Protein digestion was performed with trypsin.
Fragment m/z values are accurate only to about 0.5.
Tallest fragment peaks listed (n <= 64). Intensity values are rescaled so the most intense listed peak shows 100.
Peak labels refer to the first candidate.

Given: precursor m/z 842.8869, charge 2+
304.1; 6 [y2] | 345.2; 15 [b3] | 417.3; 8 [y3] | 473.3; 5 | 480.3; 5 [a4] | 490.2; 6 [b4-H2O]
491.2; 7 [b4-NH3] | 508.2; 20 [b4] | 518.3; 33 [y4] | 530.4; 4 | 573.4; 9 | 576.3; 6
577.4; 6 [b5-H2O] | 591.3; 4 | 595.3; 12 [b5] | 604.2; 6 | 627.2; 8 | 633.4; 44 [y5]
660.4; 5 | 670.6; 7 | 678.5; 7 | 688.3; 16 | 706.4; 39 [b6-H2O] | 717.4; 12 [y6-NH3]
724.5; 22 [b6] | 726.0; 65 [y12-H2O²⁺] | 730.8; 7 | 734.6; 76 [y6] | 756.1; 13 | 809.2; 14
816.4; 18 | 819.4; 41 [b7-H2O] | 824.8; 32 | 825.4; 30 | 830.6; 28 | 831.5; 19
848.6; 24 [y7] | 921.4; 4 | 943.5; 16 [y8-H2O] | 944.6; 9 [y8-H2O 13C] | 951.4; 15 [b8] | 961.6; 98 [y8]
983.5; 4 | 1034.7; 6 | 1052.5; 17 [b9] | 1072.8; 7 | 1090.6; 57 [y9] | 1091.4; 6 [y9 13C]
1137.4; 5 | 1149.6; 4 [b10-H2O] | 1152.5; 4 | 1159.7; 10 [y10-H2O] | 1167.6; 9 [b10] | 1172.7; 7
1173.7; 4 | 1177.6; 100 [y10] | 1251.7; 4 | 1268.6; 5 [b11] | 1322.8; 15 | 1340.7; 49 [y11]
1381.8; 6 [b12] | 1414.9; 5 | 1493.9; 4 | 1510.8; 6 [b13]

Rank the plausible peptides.
SEQYSEINTDTLER 99%

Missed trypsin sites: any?
Missed cleavages: none.

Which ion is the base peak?
Identity of m/z 1177.6: y10 - the last 10 residues (SEINTDTLER), charge 1+.

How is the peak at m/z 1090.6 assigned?
Ion y9 is the peak at m/z 1090.6: the last 9 residues (EINTDTLER), charge 1+.

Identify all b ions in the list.
b3, b4, b5, b6, b8, b9, b10, b11, b12 and b13.